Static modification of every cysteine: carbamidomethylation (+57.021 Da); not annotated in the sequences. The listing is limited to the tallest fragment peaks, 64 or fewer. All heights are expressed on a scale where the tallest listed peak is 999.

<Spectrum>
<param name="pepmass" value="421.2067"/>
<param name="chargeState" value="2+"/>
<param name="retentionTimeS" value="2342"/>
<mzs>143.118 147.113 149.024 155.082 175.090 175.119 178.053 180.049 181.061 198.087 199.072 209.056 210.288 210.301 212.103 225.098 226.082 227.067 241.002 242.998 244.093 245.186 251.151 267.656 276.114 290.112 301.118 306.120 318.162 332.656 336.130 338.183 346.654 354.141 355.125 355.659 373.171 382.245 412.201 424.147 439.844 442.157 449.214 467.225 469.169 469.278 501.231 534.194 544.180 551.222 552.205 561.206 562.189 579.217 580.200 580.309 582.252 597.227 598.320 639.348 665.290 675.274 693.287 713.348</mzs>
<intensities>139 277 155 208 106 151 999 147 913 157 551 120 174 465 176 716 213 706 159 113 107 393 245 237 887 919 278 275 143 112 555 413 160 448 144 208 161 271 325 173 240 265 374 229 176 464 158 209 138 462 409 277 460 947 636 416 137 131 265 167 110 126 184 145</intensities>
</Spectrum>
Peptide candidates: {"QDESHLL": "99%"}
Mods: none | Chemical formula: C35H56N10O14 | Monoisotopic mass: 840.3977 Da | Precursor error: +1.3 ppm | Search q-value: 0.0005 | Protein match: Proenkephalin-A (Penk, P22005) | Position in protein: 90-96 | Residues the ladder does not order: none
Peak assignments: 245.19: y2; 382.25: y3; 469.28: y4; 598.32: y5; 713.35: y6; 244.09: b2; 597.23: b5; 355.66: b6++; 580.31: y5-H2O; 226.08: b2-H2O; 227.07: b2-NH3; 355.13: b3-H2O; 442.16: b4-H2O; 579.22: b5-H2O; 580.20: b5-NH3; 290.11: b5-H2O++; 693.29: b6-NH3; 346.65: b6-H2O++; 412.20: p-H2O++; 336.13: internal ESH-H2O; 338.18: internal SHL; 354.14: internal ESH; 467.23: internal ESHL; 469.17: internal DESH

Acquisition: Species: Mus musculus. Sample conditions: material: cerebrospinal fluid. The protease used was trypsin. Spectra from Q Exactive HF, fragmentation method HCD.